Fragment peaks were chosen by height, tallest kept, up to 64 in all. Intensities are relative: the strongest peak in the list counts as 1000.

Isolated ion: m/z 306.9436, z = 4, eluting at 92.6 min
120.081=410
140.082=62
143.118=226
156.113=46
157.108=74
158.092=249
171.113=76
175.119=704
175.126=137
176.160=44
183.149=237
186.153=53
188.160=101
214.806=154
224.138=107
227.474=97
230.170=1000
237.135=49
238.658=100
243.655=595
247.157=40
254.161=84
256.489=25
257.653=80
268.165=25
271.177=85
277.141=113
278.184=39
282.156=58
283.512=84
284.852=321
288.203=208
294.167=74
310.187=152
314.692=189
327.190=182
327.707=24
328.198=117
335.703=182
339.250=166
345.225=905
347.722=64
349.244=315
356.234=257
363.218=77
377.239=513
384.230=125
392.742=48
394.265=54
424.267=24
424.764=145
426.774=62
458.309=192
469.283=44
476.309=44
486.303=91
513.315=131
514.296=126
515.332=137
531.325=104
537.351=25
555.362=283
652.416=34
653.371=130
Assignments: 175.119 (y1 +R), 288.203 (y2 +L), 345.225 (y3 +G), 458.309 (y4 +I), 555.362 (y5 +P), 278.184 (y5++), 356.234 (y6++ +R), 424.764 (y7++ +H), 283.512 (y7+++), 377.239 (b1 +[TMT6plex]-F), 514.296 (b2 +H), 257.653 (b2++), 335.703 (b3++ +R), 224.138 (b3+++), 384.230 (b4++ +P), 256.489 (b4+++), 469.283 (b6++ +IG), 157.108 (y1-H2O), 158.092 (y1-NH3), 271.177 (y2-NH3), 328.198 (y3-NH3), 347.722 (y6-NH3++), 653.371 (b3-NH3), 327.190 (b3-NH3++), 349.244 (a1), 486.303 (a2), 143.118 (int IG-CO), 171.113 (int IG), 254.161 (int RP), 268.165 (int PIG), 294.167 (int HR), 424.267 (int RPIG), 120.081 (immonium F), 230.170 (cleaved tag)
Proposed peptide: [TMT6plex]-FHRPIGLR
Posterior probability: 99%
Calculated mass: 1223.7454 Da | Share of listed intensity explained: 68% | Bond coverage: 7 of 7 | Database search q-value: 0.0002 | Protein: Ankyrin-1 (ANK1, P16157) | Protein positions: 1141-1148 | Precursor neutral mass: 1223.745 Da | Residues the ladder does not order: none

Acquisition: The sample was sourced from Homo sapiens. Sample details: material: lung tissue; clinical group: never-smoker lung adenocarcinoma without EGFR or ALK alteration; extract: tryptic peptides, high-pH reversed-phase fraction, global proteome; fraction: 17. Proteolysis: trypsin. Instrument: Q Exactive (fragmentation by HCD).